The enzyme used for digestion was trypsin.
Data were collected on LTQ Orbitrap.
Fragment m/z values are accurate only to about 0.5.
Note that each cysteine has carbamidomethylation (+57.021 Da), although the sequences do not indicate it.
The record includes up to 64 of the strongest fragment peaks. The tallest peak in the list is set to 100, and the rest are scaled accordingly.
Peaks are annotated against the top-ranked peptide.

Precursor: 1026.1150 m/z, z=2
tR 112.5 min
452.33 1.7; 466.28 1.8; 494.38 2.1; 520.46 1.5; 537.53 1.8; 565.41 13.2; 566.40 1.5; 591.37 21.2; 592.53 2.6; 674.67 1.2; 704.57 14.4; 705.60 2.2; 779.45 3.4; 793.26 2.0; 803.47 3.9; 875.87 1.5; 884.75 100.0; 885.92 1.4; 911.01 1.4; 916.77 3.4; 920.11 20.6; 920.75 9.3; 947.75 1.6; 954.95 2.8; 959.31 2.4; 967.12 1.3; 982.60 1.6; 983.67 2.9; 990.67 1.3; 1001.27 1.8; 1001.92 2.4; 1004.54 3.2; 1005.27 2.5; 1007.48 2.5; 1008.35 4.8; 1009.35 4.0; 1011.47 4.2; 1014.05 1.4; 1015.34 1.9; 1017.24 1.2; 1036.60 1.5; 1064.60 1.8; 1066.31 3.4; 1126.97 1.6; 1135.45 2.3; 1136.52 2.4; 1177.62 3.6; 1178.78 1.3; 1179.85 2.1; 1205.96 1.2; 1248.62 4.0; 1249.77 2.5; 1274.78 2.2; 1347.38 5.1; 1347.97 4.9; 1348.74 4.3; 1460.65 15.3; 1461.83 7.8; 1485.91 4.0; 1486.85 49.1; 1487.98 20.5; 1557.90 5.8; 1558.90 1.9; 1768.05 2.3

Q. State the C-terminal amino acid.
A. Lysine, i.e. K.

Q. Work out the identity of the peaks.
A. 565.41 [b6], 566.40 [b6 13C], 591.37 [y5], 592.53 [y5 13C], 704.57 [y6], 705.60 [y6 13C], 779.45 [y14^2+], 803.47 [y7], 884.75 [y16^2+], 916.77 [y8], 920.11 [y17^2+], 1135.45 [b11], 1248.62 [b12], 1249.77 [b12 13C], 1274.78 [y11], 1347.97 [b13], 1460.65 [b14], 1461.83 [b14 13C], 1486.85 [y13], 1487.98 [y13 13C], 1768.05 [y16]

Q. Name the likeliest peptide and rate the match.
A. LVAPLAPDMQVLVIPLLDK(+6)
P(correct): 0.99

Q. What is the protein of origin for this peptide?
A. cGMP-dependent 3',5'-cyclic phosphodiesterase (Pde2a, Q922S4), residues 133 to 151; it is shared, with other genes numbering 1.